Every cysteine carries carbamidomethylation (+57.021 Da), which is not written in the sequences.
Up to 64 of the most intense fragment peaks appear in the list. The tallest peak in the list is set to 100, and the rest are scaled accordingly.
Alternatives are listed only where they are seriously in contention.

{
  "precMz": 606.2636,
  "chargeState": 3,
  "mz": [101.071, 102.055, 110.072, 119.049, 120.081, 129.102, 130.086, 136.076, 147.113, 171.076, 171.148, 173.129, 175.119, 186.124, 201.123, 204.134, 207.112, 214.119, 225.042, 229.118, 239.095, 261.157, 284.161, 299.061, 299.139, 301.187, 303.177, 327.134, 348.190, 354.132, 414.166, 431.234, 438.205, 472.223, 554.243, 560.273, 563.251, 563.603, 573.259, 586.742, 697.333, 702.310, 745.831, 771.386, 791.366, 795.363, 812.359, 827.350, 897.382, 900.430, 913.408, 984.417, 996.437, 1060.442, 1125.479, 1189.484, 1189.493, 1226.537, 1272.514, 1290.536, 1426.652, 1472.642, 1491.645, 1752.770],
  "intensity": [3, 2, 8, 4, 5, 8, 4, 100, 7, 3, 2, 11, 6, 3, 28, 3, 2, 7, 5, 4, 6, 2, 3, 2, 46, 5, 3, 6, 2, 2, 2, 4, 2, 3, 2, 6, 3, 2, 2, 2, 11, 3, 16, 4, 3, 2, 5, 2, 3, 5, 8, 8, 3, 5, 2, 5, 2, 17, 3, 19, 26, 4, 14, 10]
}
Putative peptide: YYSLTEM(ox)TDHEQQR 99%
Mods: oxidation on M7
Molecular formula: C76H113N21O29S
Share of listed intensity explained: 70%
Backbone bonds with an ion: 13 of 13
Organism: Danio rerio
Residues whose order the peaks leave open: none
Peak identities: 175.12 [y(1)]; 303.18 [y(2)]; 431.23 [y(3)]; 560.27 [y(4)]; 697.33 [y(5)]; 812.36 [y(6)]; 913.41 [y(7)]; 1060.44 [y(8)]; 1189.49 [y(9)]; 1290.54 [y(10)]; 702.31 [y(11)++]; 745.83 [y(12)++]; 827.35 [y(13)++]; 327.13 [b(2)]; 414.17 [b(3)]; 586.74 [y(9)-NH3++]; 1226.54 [y(10)-CH4SO]; 1272.51 [y(10)-H2O]; 1426.65 [y(12)-CH4SO]; 1472.64 [y(12)-H2O]; 795.36 [y(13)-CH4SO++]; 299.14 [a(2)]; 173.13 [int. SL-CO]; 201.12 [int. SL]; 101.07 [imm(Q)]; 102.06 [imm(E)]; 110.07 [imm(H)]; 136.08 [imm(Y)]

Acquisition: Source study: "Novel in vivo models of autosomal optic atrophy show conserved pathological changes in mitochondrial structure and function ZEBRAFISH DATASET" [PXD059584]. The sample was obtained from Danio rerio. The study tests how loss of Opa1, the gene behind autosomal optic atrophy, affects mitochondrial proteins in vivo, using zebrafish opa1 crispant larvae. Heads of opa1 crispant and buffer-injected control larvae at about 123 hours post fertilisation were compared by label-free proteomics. The sample: material: larval heads. Protein digestion was performed with trypsin. The data come from Q Exactive. Fragments with a clear isotope pattern were recalculated as singly charged ions.